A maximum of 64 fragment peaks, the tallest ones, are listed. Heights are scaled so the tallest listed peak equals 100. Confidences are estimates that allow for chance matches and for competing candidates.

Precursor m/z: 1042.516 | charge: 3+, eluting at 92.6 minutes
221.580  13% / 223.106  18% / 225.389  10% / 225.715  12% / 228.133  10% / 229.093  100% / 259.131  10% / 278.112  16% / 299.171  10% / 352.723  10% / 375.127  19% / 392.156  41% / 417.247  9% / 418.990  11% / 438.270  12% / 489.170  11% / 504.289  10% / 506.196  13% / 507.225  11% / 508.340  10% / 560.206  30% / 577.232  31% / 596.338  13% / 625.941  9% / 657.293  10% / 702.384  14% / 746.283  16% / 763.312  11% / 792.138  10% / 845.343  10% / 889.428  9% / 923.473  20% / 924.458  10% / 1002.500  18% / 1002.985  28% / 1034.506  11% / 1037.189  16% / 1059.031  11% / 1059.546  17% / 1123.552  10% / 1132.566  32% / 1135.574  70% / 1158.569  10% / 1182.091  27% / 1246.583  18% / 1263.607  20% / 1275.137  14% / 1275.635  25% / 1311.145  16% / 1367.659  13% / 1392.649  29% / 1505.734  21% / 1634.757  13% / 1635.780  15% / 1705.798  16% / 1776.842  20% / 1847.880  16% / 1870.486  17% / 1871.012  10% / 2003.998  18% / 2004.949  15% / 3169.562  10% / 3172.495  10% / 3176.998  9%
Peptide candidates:
1. NNYNAWVFIGVAAAELEQPDQAQSAYKK, probability 99%
Theoretical neutral mass: 3124.5254 Da
Share of listed intensity explained: 66%
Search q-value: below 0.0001
Organism: Homo sapiens
Stretches of unproven order: G10-V11, A14-E15, P19-D20, Q21-Q23, S24-A25, Y26-K28
Fragment annotation: 229.093 (b2+), 1135.574 (y10+), 392.156 (b3+), 1132.566 (y21++), 577.232 (b5+), 560.206 (b5-NH3+), 1392.649 (y12+), 1182.091 (y22++), 1275.635 (y23++ M+1), 1505.734 (y13+), 923.473 (y8+), 1776.842 (y16+), 1263.607 (y11+), 375.127 (b3-NH3+), 1246.583 (y11-NH3+), 2003.998 (y19+), 1002.500 (y19++), 746.283 (b6-NH3+), 1847.880 (y17+), 1705.798 (y15+), 278.112 (int NY), 1275.137 (y23++), 596.338 (y5+), 506.196 (b4+), 438.270 (y3+), 489.170 (b4-NH3+), 1059.031 (y20++), 763.312 (b6+), 924.458 (y17++), 228.133 (int GVA), 1123.552 (y21-H2O++), 845.343 (b7-NH3+), 299.171 (int GVAA), 417.247 (int VFIG)

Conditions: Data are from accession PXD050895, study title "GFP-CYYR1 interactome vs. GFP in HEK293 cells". The sample analysed here came from Homo sapiens. Sample conditions: strain: HEK293; material: cell lysate; extract: GFP-Trap affinity pull-down. Digested with trypsin. Peptides were fragmented with HCD and the spectra were recorded on Q Exactive HF-X.